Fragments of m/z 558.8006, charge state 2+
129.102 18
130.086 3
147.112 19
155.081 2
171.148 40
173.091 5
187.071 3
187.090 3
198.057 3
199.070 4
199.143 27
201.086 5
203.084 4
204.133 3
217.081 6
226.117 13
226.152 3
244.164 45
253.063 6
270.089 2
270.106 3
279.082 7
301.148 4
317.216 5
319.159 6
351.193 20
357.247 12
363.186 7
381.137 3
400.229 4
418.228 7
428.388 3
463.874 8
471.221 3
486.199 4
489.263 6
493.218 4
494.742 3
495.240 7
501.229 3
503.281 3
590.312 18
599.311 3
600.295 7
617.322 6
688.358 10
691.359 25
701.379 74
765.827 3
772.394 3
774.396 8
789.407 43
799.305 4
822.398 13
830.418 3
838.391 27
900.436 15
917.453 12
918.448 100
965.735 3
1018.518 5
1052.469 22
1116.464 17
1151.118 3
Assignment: VVETAQAVDGK
Match probability: 99%
Alternative assignments: none close
Modifications: none
Theoretical neutral mass: 1115.5823 Da
Precursor error: +3.9 ppm
Share of listed intensity explained: 42%
Bonds covered: 9 of 10
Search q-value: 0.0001
Neutral mass: 1115.587 Da
Residues the ladder does not order: none
Ions assigned: {"129.102": "y1-H2O", "130.086": "y1-NH3", "147.112": "y1", "171.148": "a2", "199.143": "b2", "204.133": "y2", "301.148": "y3-H2O", "319.159": "y3", "418.228": "y4", "489.263": "y5", "599.311": "y6-H2O", "600.295": "y6-NH3", "617.322": "y6", "688.358": "y7", "789.407": "y8", "900.436": "y9-H2O", "918.448": "y9"}

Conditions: The sample was sourced from Arabidopsis thaliana. Co-immunoprecipitation with anti-YFP beads coupled to shotgun proteomics was used to identify proteins bound to the plastid protein MKIP1 in Arabidopsis lines expressing MKIP1-YFP, with untransformed wild-type (Col-0) plants as controls. Three independent experiments with multiple replicate plants were analysed separately. Recorded for this sample: strain: Col-0; extract: anti-YFP co-immunoprecipitate. Digestion of the proteins employed trypsin. Spectra were acquired on Q Exactive. Fragment peaks have been charge-reduced to 1+ wherever their charge could be determined.